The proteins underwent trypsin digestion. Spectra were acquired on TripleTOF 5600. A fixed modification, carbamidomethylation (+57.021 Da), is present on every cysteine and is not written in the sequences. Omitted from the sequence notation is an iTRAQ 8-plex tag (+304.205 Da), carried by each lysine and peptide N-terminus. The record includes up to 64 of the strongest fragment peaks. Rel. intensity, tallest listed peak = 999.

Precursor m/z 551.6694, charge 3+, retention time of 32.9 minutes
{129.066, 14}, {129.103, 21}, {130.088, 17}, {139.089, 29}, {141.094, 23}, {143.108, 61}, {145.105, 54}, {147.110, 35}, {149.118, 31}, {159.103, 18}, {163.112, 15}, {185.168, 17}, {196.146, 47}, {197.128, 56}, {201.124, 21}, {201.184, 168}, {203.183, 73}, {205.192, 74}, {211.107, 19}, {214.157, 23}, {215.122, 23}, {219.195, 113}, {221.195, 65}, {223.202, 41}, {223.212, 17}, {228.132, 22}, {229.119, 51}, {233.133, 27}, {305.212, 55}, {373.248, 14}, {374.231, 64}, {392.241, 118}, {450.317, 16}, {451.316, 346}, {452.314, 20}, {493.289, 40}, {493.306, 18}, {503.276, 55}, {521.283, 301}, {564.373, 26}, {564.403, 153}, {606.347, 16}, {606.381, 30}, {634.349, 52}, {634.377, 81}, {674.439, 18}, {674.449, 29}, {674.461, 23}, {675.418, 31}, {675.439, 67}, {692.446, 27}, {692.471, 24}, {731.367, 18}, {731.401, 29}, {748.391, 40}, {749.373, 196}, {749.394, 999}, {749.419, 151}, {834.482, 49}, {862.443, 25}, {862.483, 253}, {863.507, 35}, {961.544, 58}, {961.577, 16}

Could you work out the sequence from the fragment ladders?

Taking the precursor at m/z 551.6694 with its charge of 3+, we get a neutral mass of 1651.986 Da.

With water plus a proton (19.018) as the starting point, the y ladder from the C-terminus reads:
y1 451.316: +432.298 = K(+304.21)
y2 564.403: +113.087 = L/I
y3 692.471: +128.068 = Q
The whole peptide (MH+) lies 960.52 above the last y ion, matching unidentified residues

In the b series, reading runs from the N-terminus and begins at a proton (1.007):
b1 392.241: +391.234 = S with the terminal +304.21
b2 521.283: +129.042 = E
b3 634.377: +113.094 = L/I
b4 749.394: +115.017 = D
b5 862.483: +113.089 = L/I
b6 961.544: +99.061 = V
From the last b ion up to MH+ less water: 673.44 = unidentified residues

The match is SEIDLVQIK (calculated mass 1651.997 Da). The steps do not tell L from I, so the letters chosen there are not shown by the ladders.

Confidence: almost certain
Ion assignments: [(201.124, "int ID-CO"), (228.132, "int VQ"), (229.119, "int ID"), (305.212, "cleaved tag"), (392.241, "b1"), (451.316, "y1"), (493.289, "a2"), (503.276, "b2-H2O"), (521.283, "b2"), (564.403, "y2"), (606.381, "a3"), (634.377, "b3"), (674.449, "y3-H2O"), (675.439, "y3-NH3"), (692.471, "y3"), (731.401, "b4-H2O"), (749.394, "b4"), (834.482, "a5"), (862.483, "b5"), (961.544, "b6")]